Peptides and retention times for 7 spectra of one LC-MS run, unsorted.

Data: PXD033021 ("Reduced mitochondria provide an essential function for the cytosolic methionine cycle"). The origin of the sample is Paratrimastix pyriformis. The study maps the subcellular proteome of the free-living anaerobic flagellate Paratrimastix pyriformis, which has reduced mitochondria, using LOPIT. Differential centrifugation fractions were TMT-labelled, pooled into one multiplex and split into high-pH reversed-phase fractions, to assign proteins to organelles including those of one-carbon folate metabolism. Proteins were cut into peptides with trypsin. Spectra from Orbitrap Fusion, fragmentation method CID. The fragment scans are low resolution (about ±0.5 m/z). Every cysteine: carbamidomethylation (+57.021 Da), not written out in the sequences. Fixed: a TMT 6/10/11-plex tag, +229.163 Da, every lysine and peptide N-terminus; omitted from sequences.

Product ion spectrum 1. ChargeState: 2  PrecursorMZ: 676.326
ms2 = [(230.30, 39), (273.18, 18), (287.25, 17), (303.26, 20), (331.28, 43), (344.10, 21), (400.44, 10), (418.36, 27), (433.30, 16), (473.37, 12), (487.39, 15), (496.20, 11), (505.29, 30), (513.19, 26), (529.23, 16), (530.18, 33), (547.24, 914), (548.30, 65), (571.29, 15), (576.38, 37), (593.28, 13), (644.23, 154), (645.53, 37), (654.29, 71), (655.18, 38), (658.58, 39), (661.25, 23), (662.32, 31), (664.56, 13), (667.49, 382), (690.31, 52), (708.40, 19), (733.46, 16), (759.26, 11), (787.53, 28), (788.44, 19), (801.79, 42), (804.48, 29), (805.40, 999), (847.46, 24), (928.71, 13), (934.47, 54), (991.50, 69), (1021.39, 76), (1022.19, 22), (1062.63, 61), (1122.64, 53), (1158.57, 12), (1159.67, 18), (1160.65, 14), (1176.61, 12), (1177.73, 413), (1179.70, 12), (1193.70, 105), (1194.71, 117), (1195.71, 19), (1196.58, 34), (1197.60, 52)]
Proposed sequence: TSSANDWADR [secure]
Fragment annotation: 805.40 b6; 547.24 y4; 1177.73 b9; 667.49 precursor-18^2; 644.23 y5-18; 1021.39 y9; 991.50 b7; 1062.63 b8; 934.47 y8; 690.31 b5; 331.28 b1; 576.38 b4; 530.18 y4-17; 662.32 y5; 505.29 b3; 787.53 b6-18; 418.36 b2; 847.46 y7; 1022.19 y9 isotope; 303.26 a1
RT (min): 52.6

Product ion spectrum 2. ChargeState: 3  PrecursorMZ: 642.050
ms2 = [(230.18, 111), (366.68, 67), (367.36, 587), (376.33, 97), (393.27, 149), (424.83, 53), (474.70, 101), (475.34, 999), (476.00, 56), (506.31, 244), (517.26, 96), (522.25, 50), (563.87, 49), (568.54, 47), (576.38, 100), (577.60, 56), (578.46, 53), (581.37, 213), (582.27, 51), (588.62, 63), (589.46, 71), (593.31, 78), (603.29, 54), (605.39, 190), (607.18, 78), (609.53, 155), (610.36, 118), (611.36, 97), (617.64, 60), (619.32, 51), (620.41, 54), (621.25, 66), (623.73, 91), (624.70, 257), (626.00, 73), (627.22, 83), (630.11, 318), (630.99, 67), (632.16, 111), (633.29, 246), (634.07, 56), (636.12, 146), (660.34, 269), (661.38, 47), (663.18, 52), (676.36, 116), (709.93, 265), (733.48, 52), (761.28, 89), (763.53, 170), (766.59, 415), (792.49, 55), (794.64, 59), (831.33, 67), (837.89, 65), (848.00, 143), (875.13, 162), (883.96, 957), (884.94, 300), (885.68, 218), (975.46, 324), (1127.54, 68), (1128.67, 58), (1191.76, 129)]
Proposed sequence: YLVASPDTDKK [secure]
Fragment annotation: 475.34 y4^2; 367.36 y2^2; 766.59 y10^2; 975.46 b7; 660.34 y8^2; 709.93 y9^2; 624.70 y7^2; 506.31 b2; 581.37 y6^2; 605.39 b3; 763.53 b5; 393.27 b1; 636.12 precursor-18^3; 1191.76 b9; 676.36 b4; 376.33 y1; 424.83 y3^2; 733.48 y2
RT (min): 78.1

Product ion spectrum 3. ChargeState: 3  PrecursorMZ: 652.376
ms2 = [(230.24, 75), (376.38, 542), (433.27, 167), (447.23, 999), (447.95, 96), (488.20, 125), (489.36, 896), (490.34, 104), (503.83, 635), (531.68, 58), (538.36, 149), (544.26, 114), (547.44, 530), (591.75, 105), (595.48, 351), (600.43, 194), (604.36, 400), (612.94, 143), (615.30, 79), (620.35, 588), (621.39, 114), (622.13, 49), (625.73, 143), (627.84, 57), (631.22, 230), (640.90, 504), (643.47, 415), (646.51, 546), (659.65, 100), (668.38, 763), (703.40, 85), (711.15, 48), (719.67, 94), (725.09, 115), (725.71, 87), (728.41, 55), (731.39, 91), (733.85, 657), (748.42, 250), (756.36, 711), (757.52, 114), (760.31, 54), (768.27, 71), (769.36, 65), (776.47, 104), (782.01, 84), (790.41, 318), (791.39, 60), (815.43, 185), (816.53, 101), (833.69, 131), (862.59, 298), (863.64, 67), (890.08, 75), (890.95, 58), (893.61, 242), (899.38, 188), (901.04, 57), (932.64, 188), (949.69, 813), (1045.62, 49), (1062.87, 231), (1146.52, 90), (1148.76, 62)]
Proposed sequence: ENAVLHLSNQMIK [secure]
Fragment annotation: 447.23 b6^2; 489.36 y2; 949.69 y6; 668.38 b10^2; 756.36 b5; 733.85 b11^2; 503.83 b7^2; 620.35 y3; 646.51 precursor-18^3; 376.38 y1; 547.44 b8^2; 643.47 b4; 604.36 b9^2; 595.48 b9-18^2; 790.41 b12^2; 862.59 y5; 748.42 y4; 893.61 b6; 1062.87 y7; 600.43 y8^2; 932.64 y6-17; 538.36 b8-18^2; 725.09 b11-18^2; 757.52 b5 isotope; 544.26 b3; 621.39 y3 isotope; 490.34 y2 isotope; 659.65 b10-18^2; 863.64 y5 isotope; 1045.62 y7-17
RT (min): 93.2

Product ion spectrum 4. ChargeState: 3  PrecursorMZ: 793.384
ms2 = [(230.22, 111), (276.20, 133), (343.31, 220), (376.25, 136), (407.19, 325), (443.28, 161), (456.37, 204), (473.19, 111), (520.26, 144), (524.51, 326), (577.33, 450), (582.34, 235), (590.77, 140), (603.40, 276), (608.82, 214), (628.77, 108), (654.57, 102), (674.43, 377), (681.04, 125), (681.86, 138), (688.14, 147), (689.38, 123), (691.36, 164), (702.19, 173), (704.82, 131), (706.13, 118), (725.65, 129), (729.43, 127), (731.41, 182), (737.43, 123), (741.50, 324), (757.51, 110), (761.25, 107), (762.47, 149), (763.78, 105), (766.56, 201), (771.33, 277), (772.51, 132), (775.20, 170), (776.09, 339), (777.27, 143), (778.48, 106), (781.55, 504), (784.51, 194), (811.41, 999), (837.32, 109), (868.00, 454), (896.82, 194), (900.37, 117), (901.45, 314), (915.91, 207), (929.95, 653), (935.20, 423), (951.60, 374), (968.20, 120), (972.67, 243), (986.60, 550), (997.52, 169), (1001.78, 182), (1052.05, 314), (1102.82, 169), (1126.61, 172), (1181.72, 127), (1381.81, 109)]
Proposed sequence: VNPNSPITEAECMEGLMTR [secure]
Fragment annotation: 929.95 b15^2; 986.60 b16^2; 577.33 y5; 951.60 b7; 407.19 y3; 741.50 b5; 901.45 b14^2; 1052.05 b17^2; 771.33 b12^2 or y13^2; 582.34 b9-18^2; 1126.61 y9; 1102.82 b18^2; 997.52 y8; 691.36 b11^2; 443.28 b2; 520.26 y4; 276.20 y2; 1181.72 b9; 706.13 y6 or y12-17^2; 837.32 y7 or b13^2; 1381.81 b11; 654.57 b4
RT (min): 128.4

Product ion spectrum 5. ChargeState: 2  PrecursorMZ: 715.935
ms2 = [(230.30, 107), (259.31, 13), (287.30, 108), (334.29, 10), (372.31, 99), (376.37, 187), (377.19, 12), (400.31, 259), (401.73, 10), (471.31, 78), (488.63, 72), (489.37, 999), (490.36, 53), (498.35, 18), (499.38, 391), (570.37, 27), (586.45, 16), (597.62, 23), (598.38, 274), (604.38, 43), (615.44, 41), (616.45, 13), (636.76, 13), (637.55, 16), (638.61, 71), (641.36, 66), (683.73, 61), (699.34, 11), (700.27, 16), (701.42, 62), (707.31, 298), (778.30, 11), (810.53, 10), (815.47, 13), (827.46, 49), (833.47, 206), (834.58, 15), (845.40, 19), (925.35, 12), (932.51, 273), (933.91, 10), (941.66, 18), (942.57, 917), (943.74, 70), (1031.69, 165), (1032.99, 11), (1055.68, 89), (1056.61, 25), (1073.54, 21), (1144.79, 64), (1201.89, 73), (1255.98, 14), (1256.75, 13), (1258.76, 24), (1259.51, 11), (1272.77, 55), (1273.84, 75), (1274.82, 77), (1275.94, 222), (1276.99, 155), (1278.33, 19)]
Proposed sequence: GLVVDNDLK [secure]
Fragment annotation: 489.37 y2; 942.57 b7; 499.38 b3; 707.31 precursor-18^2; 598.38 b4; 932.51 y6; 400.31 b2; 833.47 y5; 376.37 y1; 1031.69 y7; 287.30 b1; 372.31 a2; 1055.68 b8; 943.74 b7 isotope; 1144.79 y8; 701.42 y4-17; 490.36 y2 isotope; 827.46 b6; 604.38 y3; 570.37 a4; 1056.61 b8 isotope; 834.58 y5 isotope; 377.19 y1 isotope
RT (min): 92.9

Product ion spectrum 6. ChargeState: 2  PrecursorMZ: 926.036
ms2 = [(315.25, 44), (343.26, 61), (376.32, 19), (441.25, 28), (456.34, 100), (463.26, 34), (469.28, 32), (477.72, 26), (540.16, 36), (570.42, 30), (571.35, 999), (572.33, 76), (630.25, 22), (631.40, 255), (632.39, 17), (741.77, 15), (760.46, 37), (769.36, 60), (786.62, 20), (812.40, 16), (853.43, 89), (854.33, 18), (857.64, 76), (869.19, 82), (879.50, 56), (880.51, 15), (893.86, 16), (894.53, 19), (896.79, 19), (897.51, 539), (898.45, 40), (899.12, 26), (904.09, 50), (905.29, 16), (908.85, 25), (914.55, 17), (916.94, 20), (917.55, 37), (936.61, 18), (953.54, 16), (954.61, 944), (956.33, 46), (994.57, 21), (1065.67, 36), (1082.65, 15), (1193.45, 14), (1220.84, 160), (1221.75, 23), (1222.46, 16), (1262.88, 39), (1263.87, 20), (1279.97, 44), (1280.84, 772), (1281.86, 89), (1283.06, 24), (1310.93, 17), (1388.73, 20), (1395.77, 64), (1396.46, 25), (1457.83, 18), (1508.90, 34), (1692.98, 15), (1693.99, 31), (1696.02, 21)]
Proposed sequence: IIDPTQPPEPASK [secure]
Fragment annotation: 571.35 b3; 954.61 y7; 1280.84 y10; 897.51 b6; 631.40 y4; 1220.84 b9; 456.34 b2; 1281.86 y10 isotope; 572.33 b3 isotope; 857.64 y6; 1395.77 y11; 343.26 b1; 769.36 b5; 879.50 b6-18; 315.25 a1; 898.45 b6 isotope; 760.46 y5; 1065.67 y8-17; 1508.90 y12; 463.26 y2; 477.72 y7^2; 1221.75 b9 isotope; 994.57 b7; 1388.73 b11; 376.32 y1; 1457.83 b12-18; 632.39 y4 isotope
RT (min): 96.4

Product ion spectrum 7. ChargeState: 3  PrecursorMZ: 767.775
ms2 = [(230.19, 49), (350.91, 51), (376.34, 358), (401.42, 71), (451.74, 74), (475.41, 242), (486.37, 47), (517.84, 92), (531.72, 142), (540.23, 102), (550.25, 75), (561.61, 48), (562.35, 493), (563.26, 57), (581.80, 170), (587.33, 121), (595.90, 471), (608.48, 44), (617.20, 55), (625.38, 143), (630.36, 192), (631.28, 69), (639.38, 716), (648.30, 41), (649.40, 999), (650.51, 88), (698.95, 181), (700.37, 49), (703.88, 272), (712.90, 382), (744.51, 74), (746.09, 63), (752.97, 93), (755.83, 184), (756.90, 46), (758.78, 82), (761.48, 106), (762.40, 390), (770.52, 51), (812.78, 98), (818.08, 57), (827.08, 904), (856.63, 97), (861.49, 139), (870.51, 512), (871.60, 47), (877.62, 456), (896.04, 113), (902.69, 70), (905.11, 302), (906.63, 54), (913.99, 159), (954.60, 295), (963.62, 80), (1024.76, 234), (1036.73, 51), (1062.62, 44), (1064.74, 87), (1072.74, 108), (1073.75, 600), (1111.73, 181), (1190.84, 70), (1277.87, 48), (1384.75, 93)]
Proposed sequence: KLTTCQSFDLSSVK [secure]
Fragment annotation: 649.40 y4; 827.08 b10^2; 639.38 b7^2; 870.51 b11^2; 562.35 y3; 595.90 b6^2; 877.62 y6; 762.40 y5; 712.90 b8^2; 376.34 y1; 905.11 b12-18^2; 954.60 b13-18^2; 703.88 b8-18^2; 475.41 y2; 1024.76 y7; 630.36 b7-18^2; 1111.73 y8; 913.99 b12^2; 861.49 b11-18^2; 587.33 b1; 761.48 b9-18^2; 650.51 y4 isotope; 963.62 b13^2; 744.51 y5-18; 401.42 b3^2; 1190.84 b6; 902.69 b4; 563.26 y3 isotope; 818.08 b10-18^2; 350.91 b2^2; 770.52 b9^2; 1277.87 b7; 1062.62 b5
RT (min): 97.5